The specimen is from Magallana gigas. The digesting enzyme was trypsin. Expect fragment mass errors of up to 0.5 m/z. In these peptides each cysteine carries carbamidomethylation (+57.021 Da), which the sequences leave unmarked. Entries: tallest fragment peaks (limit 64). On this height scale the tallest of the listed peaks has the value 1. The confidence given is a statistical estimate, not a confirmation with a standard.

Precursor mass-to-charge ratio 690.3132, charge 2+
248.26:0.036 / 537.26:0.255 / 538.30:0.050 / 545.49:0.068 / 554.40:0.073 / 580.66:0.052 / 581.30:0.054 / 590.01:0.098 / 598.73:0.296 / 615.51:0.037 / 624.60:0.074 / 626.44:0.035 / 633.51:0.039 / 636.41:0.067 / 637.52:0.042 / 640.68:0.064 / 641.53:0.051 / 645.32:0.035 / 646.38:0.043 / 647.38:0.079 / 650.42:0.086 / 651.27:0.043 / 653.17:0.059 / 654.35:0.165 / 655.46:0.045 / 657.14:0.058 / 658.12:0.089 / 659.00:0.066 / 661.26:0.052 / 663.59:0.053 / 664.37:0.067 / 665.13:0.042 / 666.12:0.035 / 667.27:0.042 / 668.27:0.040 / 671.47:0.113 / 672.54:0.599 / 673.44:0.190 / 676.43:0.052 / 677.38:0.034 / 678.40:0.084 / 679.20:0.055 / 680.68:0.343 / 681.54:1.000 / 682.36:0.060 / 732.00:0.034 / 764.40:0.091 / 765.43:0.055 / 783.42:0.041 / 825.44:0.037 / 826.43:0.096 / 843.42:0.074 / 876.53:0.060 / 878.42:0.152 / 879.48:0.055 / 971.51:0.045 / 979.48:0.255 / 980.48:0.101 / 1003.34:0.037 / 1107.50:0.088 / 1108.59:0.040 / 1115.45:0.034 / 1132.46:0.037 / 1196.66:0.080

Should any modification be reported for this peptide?
No, none.

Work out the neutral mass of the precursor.
Evaluating 2 × (m/z − 1.00728) gives 1378.612 Da.

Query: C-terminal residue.
It is lysine (K).

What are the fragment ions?
y2 248.26, y4 537.26, y4 isotope 538.30, y9++ 554.40, y10++ 590.01, y5 650.42, y5 isotope 651.27, p-H2O++ 681.54, y6 764.40, y6 isotope 765.43, b9-H2O 825.44, b9-NH3 826.43, b9 843.42, y7 878.42, y7 isotope 879.48, y8 979.48, y8 isotope 980.48, y9 1107.50, y9 isotope 1108.59, b11-NH3 1115.45, b11 1132.46

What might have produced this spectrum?
GGSAQTNNICETK
Estimated probability: 0.99

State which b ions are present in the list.
b9 and b11.

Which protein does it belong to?
Vitamin D3 receptor B (CGI_10007907, K1Q8P9), residues 315 to 327; number of other genes with the same peptide: 1.

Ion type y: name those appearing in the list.
y2, y4, y5, y6, y7, y8, y9 and y10.